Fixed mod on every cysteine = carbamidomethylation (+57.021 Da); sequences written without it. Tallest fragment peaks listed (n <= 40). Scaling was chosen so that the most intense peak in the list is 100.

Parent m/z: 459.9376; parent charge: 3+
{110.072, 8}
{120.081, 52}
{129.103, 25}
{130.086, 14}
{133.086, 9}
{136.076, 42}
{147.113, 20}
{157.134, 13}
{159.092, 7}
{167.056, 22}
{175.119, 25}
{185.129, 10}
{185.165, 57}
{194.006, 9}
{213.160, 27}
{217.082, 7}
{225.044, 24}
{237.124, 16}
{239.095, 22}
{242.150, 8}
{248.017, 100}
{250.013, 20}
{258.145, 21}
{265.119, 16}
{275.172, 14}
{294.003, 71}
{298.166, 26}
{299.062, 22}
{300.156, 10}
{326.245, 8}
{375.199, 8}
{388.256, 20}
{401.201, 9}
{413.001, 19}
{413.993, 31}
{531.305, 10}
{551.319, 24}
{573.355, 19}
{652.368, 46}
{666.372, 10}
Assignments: 147.11 = y1 +K; 275.17 = y2 +Q; 388.26 = y3 +L; 551.32 = y4 +Y; 652.37 = y5 +T; 213.16 = b2 +LV; 326.25 = b3 +L; 129.10 = y1-H2O; 130.09 = y1-NH3; 258.15 = y2-NH3; 185.17 = a2; 300.16 = int(LAD); 401.20 = int(LADT); 136.08 = immonium Y
Proposed sequence: LVLADTLTYLQK (confidence 99%)
Calculated mass: 1376.7915 Da
Precursor error: -0.4 ppm
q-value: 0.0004
Source protein: Cytosolic leucyl aminopeptidase, putative (Tb08.28F14.550, Q57W67)
Protein positions: 399-410
Precursor neutral mass: 1376.791 Da
Residues the ladder does not order: L1-V2, A4-L7

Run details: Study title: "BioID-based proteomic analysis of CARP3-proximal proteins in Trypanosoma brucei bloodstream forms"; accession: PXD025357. Species sampled: Trypanosoma brucei. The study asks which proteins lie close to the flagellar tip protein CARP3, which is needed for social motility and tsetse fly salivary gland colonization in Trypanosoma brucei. Experimental condition: material: cells; time: bloodstream form. Digestion of the proteins employed trypsin. Measurements were performed with Q Exactive as the instrument. Processing: isotope clusters collapsed and converted to charge 1; other peaks left as measured.